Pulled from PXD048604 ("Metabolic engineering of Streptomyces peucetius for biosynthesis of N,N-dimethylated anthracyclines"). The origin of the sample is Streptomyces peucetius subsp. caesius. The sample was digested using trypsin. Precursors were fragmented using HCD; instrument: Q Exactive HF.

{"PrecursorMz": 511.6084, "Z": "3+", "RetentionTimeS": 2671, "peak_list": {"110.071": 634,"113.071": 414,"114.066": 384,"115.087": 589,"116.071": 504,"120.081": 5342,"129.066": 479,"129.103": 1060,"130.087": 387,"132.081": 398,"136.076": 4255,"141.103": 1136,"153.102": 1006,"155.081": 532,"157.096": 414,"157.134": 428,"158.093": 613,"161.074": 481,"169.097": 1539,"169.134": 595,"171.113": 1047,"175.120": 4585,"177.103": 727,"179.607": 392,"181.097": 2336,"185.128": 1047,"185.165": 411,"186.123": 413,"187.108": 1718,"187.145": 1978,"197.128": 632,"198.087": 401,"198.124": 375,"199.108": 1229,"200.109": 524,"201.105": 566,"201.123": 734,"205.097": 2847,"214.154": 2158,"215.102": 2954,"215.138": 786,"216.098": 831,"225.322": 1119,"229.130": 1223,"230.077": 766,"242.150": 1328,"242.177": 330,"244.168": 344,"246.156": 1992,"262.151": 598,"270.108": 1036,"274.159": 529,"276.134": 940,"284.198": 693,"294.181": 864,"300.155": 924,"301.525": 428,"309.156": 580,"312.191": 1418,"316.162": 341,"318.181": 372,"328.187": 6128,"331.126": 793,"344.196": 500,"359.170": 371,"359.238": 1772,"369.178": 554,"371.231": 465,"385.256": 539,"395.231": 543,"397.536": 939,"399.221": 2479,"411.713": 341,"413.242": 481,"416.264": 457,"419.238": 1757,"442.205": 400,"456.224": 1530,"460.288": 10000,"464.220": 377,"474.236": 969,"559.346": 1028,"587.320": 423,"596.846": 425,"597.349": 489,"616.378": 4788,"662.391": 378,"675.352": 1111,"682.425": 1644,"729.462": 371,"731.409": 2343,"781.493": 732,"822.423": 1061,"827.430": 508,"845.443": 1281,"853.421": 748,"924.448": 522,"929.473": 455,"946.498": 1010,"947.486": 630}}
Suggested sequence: FGAPTITNDGVTIAR
Estimated confidence: 99%
Lower-ranked matches: n/a
Calculated monoisotopic mass: 1531.7995 Da | Precursor mass error: +2.6 ppm | Explained intensity: 40% | Bonds covered: 11 of 14 | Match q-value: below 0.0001 | Protein: Chaperonin GroEL (groL, A0ABY6IDB0) | Protein positions: 43-57 | Precursor neutral mass: 1531.803 Da
Peak annotations:
m/z 175.120: y1
m/z 246.156: y2
m/z 359.238: y3
m/z 460.288: y4
m/z 616.378: y6
m/z 731.409: y7
m/z 845.443: y8
m/z 946.498: y9
m/z 205.097: b2
m/z 276.134: b3
m/z 474.236: b5
m/z 587.320: b6
m/z 158.093: y1-NH3
m/z 229.130: y2-NH3
m/z 827.430: y8-H2O
m/z 929.473: y9-NH3
m/z 456.224: b5-H2O
m/z 177.103: a2
m/z 294.181: internal PTI-H2O
m/z 312.191: internal PTI
m/z 331.126: internal TND
m/z 371.231: internal GVTI
m/z 413.242: internal PTIT
m/z 120.081: imm(F)